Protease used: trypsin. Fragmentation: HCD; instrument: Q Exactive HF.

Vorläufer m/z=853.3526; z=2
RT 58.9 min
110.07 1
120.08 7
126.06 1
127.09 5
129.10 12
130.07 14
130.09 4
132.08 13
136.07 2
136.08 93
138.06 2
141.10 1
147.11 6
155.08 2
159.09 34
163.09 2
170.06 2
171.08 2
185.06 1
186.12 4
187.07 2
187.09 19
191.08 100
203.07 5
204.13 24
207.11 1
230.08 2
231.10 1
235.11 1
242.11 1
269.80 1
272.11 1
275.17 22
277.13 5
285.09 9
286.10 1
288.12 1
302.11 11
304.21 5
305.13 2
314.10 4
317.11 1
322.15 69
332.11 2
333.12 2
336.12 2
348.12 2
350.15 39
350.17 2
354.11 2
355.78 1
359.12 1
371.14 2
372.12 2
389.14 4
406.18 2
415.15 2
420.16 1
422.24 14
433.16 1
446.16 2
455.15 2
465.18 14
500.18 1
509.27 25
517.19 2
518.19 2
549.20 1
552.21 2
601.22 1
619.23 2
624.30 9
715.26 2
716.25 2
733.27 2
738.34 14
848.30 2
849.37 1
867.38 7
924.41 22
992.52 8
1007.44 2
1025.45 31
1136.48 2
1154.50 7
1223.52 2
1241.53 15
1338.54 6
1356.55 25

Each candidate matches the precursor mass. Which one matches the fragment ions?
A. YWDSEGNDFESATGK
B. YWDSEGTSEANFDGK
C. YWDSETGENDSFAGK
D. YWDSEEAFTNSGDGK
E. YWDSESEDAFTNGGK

Which one? C, YWDSETGENDSFAGK. How many b and y ions match? 9 for A, 10 for B, 16 for C, 9 for D and 9 for E.

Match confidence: confident, 99%
Matched peaks:
* 147.11 = y1
* 204.13 = y2
* 275.17 = y3
* 422.24 = y4
* 509.27 = y5
* 624.30 = y6
* 738.34 = y7
* 867.38 = y8
* 924.41 = y9
* 1025.45 = y10
* 1154.50 = y11
* 1241.53 = y12
* 1356.55 = y13
* 350.15 = b2
* 465.18 = b3
* 552.21 = b4
* 129.10 = y1-H2O
* 130.09 = y1-NH3
* 186.12 = y2-H2O
* 849.37 = y8-H2O
* 1007.44 = y10-H2O
* 1136.48 = y11-H2O
* 1223.52 = y12-H2O
* 1338.54 = y13-H2O
* 322.15 = a2
* 185.06 = internal-DS-H2O
* 187.07 = internal-GE
* 203.07 = internal-DS
* 207.11 = internal-SF-CO
* 230.08 = internal-ND
* 231.10 = internal-ET
* 235.11 = internal-SF
* 288.12 = internal-ETG
* 302.11 = internal-WD
* 314.10 = internal-DSE-H2O
* 317.11 = internal-NDS
* 332.11 = internal-DSE
* 359.12 = internal-END
* 371.14 = internal-WDS-H2O
* 389.14 = internal-WDS
* 433.16 = internal-DSET
* 518.19 = internal-WDSE
* 120.08 = imm F
* 136.08 = imm Y
* 159.09 = imm W